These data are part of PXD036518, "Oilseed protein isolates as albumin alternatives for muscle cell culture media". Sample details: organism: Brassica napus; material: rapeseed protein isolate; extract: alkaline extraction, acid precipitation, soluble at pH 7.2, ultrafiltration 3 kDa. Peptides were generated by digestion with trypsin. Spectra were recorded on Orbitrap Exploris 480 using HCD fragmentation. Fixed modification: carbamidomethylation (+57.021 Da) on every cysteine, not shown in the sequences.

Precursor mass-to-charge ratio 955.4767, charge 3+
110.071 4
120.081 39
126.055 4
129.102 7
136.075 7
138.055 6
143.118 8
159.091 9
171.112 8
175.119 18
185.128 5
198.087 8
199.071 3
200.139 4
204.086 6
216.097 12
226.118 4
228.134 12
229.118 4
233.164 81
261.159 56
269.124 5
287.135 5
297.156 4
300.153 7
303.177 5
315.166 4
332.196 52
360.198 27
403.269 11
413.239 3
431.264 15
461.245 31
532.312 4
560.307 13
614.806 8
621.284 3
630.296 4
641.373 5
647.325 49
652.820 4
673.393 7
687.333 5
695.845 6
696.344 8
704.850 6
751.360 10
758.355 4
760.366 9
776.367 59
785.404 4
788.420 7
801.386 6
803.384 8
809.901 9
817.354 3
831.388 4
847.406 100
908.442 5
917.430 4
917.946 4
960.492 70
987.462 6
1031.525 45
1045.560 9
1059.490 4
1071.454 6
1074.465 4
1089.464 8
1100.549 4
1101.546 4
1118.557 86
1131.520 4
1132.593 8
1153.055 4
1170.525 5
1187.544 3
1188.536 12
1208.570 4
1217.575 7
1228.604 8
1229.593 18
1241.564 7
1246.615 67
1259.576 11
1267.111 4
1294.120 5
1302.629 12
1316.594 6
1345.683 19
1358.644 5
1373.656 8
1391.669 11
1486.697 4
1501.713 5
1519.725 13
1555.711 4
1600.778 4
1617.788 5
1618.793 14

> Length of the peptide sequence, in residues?
Peptide length = 26 residues.

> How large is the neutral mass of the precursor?
2863.408 Da, which is the difference m/z − 1.00728 multiplied by 3.

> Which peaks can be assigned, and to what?
175.119 is y1+ +R; 303.177 is y2+ +Q; 360.198 is y3+ +G; 461.245 is y4+ +T; 647.325 is y5+ +W; 776.367 is y6+ +E; 847.406 is y7+ +A; 960.492 is y8+ +L; 1031.525 is y9+ +A; 1118.557 is y10+ +S; 1246.615 is y11+ +Q; 1345.683 is y12+ +V; 1617.788 is y15+ +GSQ; 1153.055 is y21++; 1217.575 is y22++ +E; 1267.111 is y23++ +V; 1302.629 is y24++ +A; 261.159 is b2+ +FI; 332.196 is b3+ +A; 431.264 is b4+ +V; 560.307 is b5+ +E; 673.393 is b6+ +L; 788.420 is b7+ +D; 1045.560 is b9+ +KE; 1132.593 is b10+ +S; 652.820 is b12++ +DG; 1391.669 is b13+ +S; 696.344 is b13++; 1519.725 is b14+ +Q; 760.366 is b14++; 1618.793 is b15+ +V; 809.901 is b15++; 630.296 is y5-NH3+; 758.355 is y6-H2O+; 1100.549 is y10-H2O+; 1228.604 is y11-H2O+; 614.806 is y11-H2O++; 1208.570 is y22-H2O++; 1294.120 is y24-NH3++; 1229.593 is b11-H2O+; 1373.656 is b13-H2O+; 687.333 is b13-H2O++; 1501.713 is b14-H2O+; 751.360 is b14-H2O++; 1600.778 is b15-H2O+; 801.386 is b15-NH3++; 908.442 is b17-H2O++; 233.164 is a2+; 403.269 is a4+; 532.312 is a5+; 143.118 is int. AV-CO; 171.112 is int. AV; 185.128 is int. IA; 198.087 is int. SQ-H2O; 200.139 is int. QV-CO; 216.097 is int. SQ; 228.134 is int. QV; 229.118 is int. VE; 269.124 is int. QSA-H2O; 287.135 is int. QSA; 297.156 is int. SQV-H2O; 300.153 is int. AVE; 315.166 is int. SQV; 413.239 is int. IAVE; 120.081 is F immonium; 159.091 is W immonium; 1101.546 is y10-H2O+ iso1

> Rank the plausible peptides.
  FIAVELDKESDGSQVQSALAEWTGQR	99%

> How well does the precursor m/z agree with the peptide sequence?
The computed m/z is 955.4735; the error is therefore +3.3 ppm.

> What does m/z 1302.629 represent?
m/z 1302.629 is assigned as y24++, that is, the last 24 residues (AVELDKESDGSQVQSALAEWTGQR), charge 2+.

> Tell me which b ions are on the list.
b2, b3, b4, b5, b6, b7, b9, b10, b12, b13, b14 and b15.

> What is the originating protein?
BnaA04g10240D protein (BnaA04g10240D, A0A078I3Y3, Brassica napus), residues 40 to 65; it is shared, with other genes numbering 1.